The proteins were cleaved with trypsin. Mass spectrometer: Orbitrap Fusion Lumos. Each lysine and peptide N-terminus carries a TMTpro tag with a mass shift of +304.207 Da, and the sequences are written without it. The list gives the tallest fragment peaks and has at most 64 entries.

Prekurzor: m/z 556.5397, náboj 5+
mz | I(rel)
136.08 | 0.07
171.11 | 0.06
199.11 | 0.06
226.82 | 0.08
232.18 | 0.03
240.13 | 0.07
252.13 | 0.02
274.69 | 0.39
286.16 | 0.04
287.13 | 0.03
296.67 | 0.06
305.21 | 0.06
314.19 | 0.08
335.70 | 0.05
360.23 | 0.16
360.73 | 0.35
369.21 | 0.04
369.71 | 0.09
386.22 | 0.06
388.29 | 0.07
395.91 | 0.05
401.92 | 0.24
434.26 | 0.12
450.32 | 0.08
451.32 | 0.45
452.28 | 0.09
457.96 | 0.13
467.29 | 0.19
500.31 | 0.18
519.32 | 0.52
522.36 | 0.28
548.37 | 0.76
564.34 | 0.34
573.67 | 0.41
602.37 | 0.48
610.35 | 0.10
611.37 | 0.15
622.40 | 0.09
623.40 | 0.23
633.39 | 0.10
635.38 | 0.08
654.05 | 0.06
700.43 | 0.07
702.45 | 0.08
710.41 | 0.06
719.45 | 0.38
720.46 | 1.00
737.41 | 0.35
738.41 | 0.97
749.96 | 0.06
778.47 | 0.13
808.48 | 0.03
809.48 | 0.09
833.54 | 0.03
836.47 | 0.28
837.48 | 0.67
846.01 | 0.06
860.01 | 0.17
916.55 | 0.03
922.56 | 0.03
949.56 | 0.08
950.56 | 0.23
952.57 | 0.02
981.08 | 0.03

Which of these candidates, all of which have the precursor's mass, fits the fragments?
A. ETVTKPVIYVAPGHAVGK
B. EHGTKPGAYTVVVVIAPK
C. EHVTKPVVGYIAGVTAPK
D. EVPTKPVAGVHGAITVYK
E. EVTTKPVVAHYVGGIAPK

C. Matched ions (b and y): 2 for A, 5 for B, 21 for C, 4 for D and 4 for E.

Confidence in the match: 0.99
Peak identities:
| m/z | ion |
|---|---|
| 451.32 | y1 |
| 548.37 | y2 |
| 274.69 | y2^2 |
| 720.46 | y4 |
| 360.73 | y4^2 |
| 286.16 | b2^2 |
| 335.70 | b3^2 |
| 386.22 | b4^2 |
| 602.37 | b5^2 |
| 401.92 | b5^3 |
| 700.43 | b7^2 |
| 467.29 | b7^3 |
| 749.96 | b8^2 |
| 500.31 | b8^3 |
| 778.47 | b9^2 |
| 519.32 | b9^3 |
| 860.01 | b10^2 |
| 573.67 | b10^3 |
| 916.55 | b11^2 |
| 611.37 | b11^3 |
| 654.05 | b13^3 |
| 702.45 | y4-H2O |
| 136.08 | imm(Y) |
| 305.21 | intact tag |
Another precursor seems to contribute: FTGQVLPTAK (3+, m/z 557.34): y2 522.36, b3 610.35, y3 623.40, b4 738.41, y5 833.54, b5 837.48, b6 950.56